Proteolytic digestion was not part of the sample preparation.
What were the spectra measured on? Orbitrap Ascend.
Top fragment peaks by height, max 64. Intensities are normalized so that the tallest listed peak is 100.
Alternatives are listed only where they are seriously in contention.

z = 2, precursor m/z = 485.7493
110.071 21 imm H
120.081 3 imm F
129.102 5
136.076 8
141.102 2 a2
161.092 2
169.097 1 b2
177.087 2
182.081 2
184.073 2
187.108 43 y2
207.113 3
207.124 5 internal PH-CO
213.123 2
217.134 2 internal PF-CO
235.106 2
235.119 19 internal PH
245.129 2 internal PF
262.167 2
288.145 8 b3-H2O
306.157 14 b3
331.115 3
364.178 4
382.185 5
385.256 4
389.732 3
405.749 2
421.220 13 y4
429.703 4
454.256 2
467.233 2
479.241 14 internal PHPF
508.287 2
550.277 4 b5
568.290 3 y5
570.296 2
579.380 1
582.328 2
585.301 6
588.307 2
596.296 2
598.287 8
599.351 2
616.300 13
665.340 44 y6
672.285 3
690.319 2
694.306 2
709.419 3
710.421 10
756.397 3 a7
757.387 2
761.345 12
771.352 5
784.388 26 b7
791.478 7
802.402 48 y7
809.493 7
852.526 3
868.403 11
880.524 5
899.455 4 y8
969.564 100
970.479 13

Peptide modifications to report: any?
The answer is no.

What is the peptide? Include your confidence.
APHPFPHPA
How sure: firm, 99%
Runners-up: -